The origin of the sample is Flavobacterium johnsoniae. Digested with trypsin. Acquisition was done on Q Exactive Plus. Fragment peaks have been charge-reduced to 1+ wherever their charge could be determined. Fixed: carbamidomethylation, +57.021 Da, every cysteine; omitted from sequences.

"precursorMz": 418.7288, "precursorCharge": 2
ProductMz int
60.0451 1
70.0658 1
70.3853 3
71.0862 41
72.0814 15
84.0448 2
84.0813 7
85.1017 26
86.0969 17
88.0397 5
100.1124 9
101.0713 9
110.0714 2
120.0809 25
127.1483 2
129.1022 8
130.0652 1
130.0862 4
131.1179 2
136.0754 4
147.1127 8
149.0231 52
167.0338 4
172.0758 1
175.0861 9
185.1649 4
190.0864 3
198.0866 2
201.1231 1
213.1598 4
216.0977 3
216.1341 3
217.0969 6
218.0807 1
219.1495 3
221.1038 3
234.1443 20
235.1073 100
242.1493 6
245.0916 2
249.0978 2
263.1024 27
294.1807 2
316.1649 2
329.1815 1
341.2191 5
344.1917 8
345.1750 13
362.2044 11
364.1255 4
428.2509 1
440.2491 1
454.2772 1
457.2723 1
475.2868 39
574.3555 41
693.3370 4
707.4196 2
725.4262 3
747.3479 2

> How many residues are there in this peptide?
A total of 7 residues.

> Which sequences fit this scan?
DFVLQSK
ID confidence: 99%

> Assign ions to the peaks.
60.0451 -> Imm-S, 72.0814 -> Imm-V, 84.0448 -> Imm-Q-NH3, 84.0813 -> Imm-K-NH3, 86.0969 -> Imm-L/I, 88.0397 -> a1, 101.0713 -> Imm-Q, 120.0809 -> Imm-F, 129.1022 -> y1-H2O, 130.0862 -> y1-NH3, 147.1127 -> y1, 185.1649 -> internal VL-CO, 198.0866 -> internal QS-H2O, 213.1598 -> internal VL, 216.0977 -> internal QS, 216.1341 -> y2-H2O, 234.1443 -> y2, 235.1073 -> a2, 242.1493 -> internal LQ, 245.0916 -> b2-H2O, 263.1024 -> b2, 329.1815 -> internal LQS, 341.2191 -> internal VLQ, 344.1917 -> y3-H2O, 345.1750 -> y3-NH3, 362.2044 -> y3, 428.2509 -> internal VLQS, 457.2723 -> y4-H2O, 475.2868 -> y4, 574.3555 -> y5